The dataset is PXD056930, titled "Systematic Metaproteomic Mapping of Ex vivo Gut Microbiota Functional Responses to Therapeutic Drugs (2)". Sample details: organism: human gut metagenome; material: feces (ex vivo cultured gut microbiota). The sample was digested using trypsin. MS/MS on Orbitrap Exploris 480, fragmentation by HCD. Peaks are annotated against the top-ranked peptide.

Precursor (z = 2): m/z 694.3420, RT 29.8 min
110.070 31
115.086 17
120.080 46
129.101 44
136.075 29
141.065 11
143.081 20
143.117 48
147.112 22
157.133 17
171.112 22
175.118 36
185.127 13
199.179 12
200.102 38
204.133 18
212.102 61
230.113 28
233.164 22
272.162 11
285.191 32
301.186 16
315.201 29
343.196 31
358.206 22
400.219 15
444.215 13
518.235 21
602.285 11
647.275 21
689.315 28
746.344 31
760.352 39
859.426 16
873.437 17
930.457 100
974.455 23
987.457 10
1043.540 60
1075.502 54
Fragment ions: 147.11 -> y1+; 204.13 -> y2+; 301.19 -> y3+; 358.21 -> y4+; 518.24 -> y5+; 647.28 -> y6+; 746.34 -> y7+; 859.43 -> y8+; 974.46 -> y9+; 1075.50 -> y10+; 143.08 -> b2+; 200.10 -> b3+; 129.10 -> y1-H2O+; 115.09 -> a2+; 212.10 -> int GPG
Ranking:
1. AAGITDIVEC(cam)GPGK | 0.90
PTMs: carbamidomethylation on C10
Molecular formula: C58H98N16O21S
Calculated mass: 1386.6813 Da
Backbone bonds with an ion: 12 of 13
Order not shown by the fragments: none
Likely also present: GTAIIGLASASGPDR [z=2] - 175.12 -> y1+; 230.11 -> b3+; 343.20 -> b4+; 444.22 -> y4+; 602.29 -> y6+; 689.32 -> y7+; 760.35 -> y8+; 873.44 -> y9+; 930.46 -> y10+; 1043.54 -> y11+